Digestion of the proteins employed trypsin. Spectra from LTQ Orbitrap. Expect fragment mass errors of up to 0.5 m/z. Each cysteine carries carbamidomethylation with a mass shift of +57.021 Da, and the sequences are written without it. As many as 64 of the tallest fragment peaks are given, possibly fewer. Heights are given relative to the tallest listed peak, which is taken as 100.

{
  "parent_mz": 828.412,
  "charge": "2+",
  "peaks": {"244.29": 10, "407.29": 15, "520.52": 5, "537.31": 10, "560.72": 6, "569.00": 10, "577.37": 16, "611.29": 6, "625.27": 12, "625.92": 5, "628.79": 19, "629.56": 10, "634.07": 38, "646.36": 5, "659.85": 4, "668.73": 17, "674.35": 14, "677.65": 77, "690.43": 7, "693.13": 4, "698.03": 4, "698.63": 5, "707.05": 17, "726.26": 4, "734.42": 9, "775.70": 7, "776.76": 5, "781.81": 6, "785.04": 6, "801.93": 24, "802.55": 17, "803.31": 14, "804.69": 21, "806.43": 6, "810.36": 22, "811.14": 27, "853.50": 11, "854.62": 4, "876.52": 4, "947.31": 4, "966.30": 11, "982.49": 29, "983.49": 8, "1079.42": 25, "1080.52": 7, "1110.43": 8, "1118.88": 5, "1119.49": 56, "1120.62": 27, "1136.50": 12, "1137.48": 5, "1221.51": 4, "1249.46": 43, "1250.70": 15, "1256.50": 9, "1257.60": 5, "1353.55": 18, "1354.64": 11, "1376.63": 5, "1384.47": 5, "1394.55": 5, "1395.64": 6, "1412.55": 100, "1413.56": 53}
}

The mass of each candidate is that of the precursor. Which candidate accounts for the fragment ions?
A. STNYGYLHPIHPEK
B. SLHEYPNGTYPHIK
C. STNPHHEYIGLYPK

Answer: C (STNPHHEYIGLYPK). The b and y ion matches total 5 for A, 3 for B and 26 for C.

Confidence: 99%
Assigned peaks: b12 = 1412.55 | y11++ = 677.65 | y9 = 1119.49 | b12 13C = 1413.56 | b11 = 1249.46 | y8 = 982.49 | y9 13C = 1120.62 | b9 = 1079.42 | y10++ = 628.79 | y11 = 1353.55 | b12++ = 707.05 | y5 = 577.37 | y3 = 407.29 | b6 = 674.35 | b10 = 1136.50 | b11++ = 625.27 | b8 = 966.30 | y7 = 853.50 | y11 13C = 1354.64 | b10++ = 569.00 | y2 = 244.29 | b5 = 537.31 | y10 = 1256.50 | y12++ = 734.42 | y8 13C = 983.49 | b9 13C = 1080.52 | y6 = 690.43 | b12-NH3 = 1395.64 | y13++ = 785.04 | b10 13C = 1137.48 | y10 13C = 1257.60 | b12-H2O = 1394.55 | y4 = 520.52 | a6 = 646.36 | y7 13C = 854.62 | a11 = 1221.51